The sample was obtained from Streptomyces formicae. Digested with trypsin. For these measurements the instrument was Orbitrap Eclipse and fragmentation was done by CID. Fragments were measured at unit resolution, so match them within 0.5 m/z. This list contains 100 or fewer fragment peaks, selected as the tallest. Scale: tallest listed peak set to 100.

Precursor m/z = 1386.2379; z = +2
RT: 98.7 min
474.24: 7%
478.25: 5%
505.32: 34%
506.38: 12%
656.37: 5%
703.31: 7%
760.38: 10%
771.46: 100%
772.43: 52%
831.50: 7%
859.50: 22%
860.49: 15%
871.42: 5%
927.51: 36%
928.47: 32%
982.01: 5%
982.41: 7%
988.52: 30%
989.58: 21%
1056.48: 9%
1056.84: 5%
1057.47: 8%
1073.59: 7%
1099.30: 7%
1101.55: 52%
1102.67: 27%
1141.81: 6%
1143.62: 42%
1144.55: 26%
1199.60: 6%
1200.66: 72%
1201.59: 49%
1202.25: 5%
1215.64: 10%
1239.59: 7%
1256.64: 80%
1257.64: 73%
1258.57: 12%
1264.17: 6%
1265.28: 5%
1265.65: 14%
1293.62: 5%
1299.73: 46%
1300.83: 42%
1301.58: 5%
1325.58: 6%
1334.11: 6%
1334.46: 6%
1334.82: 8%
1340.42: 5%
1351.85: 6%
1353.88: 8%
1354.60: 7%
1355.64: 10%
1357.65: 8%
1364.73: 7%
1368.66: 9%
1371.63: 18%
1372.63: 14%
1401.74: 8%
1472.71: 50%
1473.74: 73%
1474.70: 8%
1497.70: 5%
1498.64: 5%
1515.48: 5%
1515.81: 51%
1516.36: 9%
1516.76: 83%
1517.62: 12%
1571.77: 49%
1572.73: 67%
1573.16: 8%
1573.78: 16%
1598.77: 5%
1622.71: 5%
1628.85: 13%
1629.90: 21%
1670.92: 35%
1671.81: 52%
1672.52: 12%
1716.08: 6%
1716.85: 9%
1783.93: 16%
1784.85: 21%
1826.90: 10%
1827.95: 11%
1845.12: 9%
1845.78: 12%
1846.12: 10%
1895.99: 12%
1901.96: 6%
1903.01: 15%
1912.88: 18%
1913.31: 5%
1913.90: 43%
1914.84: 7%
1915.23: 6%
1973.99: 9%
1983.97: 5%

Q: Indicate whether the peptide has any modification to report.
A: Yes, this peptide carries a TMTpro tag on the N-terminus.

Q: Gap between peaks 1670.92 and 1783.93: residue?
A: A difference of 113.01 is observed; it matches leucine or isoleucine (L/I), residue mass 113.08.

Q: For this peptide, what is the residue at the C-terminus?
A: R, that is, arginine.

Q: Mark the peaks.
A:
| m/z | ion |
|---|---|
| 474.24 | y4 |
| 771.46 | y7 |
| 927.51 | y9 |
| 1056.48 | y10 |
| 1143.62 | y11 |
| 1256.64 | y12 |
| 1371.63 | y13 |
| 1472.71 | y14 |
| 1571.77 | y15 |
| 1670.92 | y16 |
| 1783.93 | y17 |
| 1912.88 | y18 |
| 505.32 | b2 |
| 703.31 | b4 |
| 760.38 | b5 |
| 859.50 | b6 |
| 988.52 | b7 |
| 1101.55 | b8 |
| 1200.66 | b9 |
| 1299.73 | b10 |
| 1515.81 | b12 |
| 1628.85 | b13 |
| 1716.08 | b14 |
| 1845.12 | b15 |
| 1901.96 | b16 |
| 656.37 | y6-H2O |
| 1239.59 | y12-NH3 |
| 1354.60 | y13-NH3 |
| 1895.99 | y18-NH3 |
| 1497.70 | b12-H2O |
| 1826.90 | b15-H2O |
| 831.50 | a6 |
| 1073.59 | a8 |
| 506.38 | b2 isotope |
| 772.43 | y7 isotope |
| 860.49 | b6 isotope |
| 989.58 | b7 isotope |
| 1102.67 | b8 isotope |
| 1144.55 | y11 isotope |
| 1201.59 | b9 isotope |
| 1257.64 | y12 isotope |
| 1300.83 | b10 isotope |
| 1372.63 | y13 isotope |
| 1498.64 | b12-H2O isotope |
| 1784.85 | y17 isotope |
| 1827.95 | b15-H2O isotope |

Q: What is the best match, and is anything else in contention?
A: {"[TMTpro]-AEPTGVEIVVTDLSEGVPAEVAER": "firm, 99%"}

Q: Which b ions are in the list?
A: b2, b4, b5, b6, b7, b8, b9, b10, b12, b13, b14, b15 and b16.

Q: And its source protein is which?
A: Glycine dehydrogenase (decarboxylating) (gcvP, A0A291Q3R1), residues 194 to 217.

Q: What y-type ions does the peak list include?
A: y4, y7, y9, y10, y11, y12, y13, y14, y15, y16, y17 and y18.